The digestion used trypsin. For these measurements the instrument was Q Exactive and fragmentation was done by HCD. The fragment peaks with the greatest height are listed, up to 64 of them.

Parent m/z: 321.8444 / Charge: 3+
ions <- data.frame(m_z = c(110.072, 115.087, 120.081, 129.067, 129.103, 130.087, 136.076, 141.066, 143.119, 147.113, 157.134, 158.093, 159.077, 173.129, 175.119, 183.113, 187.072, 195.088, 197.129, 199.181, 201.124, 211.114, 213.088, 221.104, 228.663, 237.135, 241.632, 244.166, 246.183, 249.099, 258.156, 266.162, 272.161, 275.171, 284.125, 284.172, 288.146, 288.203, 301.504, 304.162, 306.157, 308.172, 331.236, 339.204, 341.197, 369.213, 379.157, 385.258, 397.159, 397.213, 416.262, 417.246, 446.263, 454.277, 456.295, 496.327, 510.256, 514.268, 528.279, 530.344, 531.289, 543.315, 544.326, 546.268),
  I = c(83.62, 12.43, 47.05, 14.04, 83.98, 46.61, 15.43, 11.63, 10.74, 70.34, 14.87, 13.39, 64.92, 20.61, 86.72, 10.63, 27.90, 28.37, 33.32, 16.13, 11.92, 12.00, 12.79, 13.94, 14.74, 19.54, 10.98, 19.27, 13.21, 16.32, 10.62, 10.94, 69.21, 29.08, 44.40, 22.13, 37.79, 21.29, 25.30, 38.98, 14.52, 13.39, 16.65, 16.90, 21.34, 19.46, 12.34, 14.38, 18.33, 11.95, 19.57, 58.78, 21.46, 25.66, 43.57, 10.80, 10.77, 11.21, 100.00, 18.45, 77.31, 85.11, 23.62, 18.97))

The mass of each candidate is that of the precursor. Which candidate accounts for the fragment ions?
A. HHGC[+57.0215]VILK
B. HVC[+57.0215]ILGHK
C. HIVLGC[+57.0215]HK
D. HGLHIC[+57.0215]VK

B, sequence HVC[+57.0215]ILGHK. Matching the b and y ions to the spectrum gives 1 for A, 7 for B, 2 for C and 4 for D.

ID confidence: almost certain
Labelled peaks: 110.072 (imm. H), 129.103 (y_1-H2O), 130.087 (y_1-NH3), 147.113 (y_1), 237.135 (b_2), 266.162 (y_2-H2O), 284.172 (y_2), 341.197 (y_3), 379.157 (b_3-H2O), 397.159 (b_3), 454.277 (y_4), 510.256 (b_4)